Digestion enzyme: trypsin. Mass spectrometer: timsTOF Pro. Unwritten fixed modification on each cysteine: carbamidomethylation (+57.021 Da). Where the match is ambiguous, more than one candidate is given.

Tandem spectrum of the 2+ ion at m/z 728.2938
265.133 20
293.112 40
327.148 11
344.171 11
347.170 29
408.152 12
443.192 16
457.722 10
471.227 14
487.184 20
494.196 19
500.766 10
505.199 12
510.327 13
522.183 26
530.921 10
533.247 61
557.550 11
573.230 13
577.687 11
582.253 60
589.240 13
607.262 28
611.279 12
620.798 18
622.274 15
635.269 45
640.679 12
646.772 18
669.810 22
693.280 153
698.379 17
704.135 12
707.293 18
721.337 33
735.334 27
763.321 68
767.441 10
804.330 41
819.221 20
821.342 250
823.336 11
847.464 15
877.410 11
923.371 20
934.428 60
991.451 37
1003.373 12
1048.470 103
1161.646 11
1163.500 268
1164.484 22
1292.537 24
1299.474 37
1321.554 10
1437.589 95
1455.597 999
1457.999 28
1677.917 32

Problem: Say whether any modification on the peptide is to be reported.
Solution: No modification to report.

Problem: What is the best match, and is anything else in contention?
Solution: {"YEDGGIQCWGDR": "fairly high"}

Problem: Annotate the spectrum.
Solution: y3 at 347.170, y4 at 533.247, y5 at 693.280, y6 at 821.342, y7 at 934.428, y8 at 991.451, y9 at 1048.470, y10 at 1163.500, y10²⁺ at 582.253, y11 at 1292.537, y11²⁺ at 646.772, b2 at 293.112, b5 at 522.183, b6 at 635.269, b7 at 763.321, b8 at 923.371, a7 at 735.334, precursor at 1455.597

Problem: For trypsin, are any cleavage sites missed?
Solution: There are none.